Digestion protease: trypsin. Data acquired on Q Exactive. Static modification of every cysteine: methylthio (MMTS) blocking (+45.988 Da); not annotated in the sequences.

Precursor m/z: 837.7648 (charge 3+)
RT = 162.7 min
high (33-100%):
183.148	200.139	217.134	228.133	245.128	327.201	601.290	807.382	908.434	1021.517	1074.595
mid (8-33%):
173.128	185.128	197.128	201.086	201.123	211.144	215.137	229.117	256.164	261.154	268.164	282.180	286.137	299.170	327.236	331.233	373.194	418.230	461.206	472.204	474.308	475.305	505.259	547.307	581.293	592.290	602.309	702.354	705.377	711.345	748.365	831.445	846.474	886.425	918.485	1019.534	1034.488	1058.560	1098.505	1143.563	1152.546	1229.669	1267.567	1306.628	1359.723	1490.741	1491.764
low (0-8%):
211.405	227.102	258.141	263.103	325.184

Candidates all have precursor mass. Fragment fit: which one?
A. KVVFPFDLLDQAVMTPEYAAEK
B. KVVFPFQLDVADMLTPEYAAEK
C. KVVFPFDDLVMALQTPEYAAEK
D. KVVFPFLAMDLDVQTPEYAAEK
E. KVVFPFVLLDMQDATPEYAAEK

B fits best.

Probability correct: 99%
Annotation: 418.230 = y4, 581.293 = y5 +Y, 807.382 = y7 +PE, 908.434 = y8 +T, 1021.517 = y9 +L, 1152.546 = y10 +M, 1267.567 = y11 +D, 327.236 = b3 +KVV, 474.308 = b4 +F, 846.474 = b7 +PFQ, 1074.595 = b9 +LD, 1359.723 = b12 +VAD, 1490.741 = b13 +M, 258.141 = y2-H2O, 211.144 = b2-NH3, 286.137 = int(DVA), 461.206 = int(DMLT), 601.290 = int(PFQLD)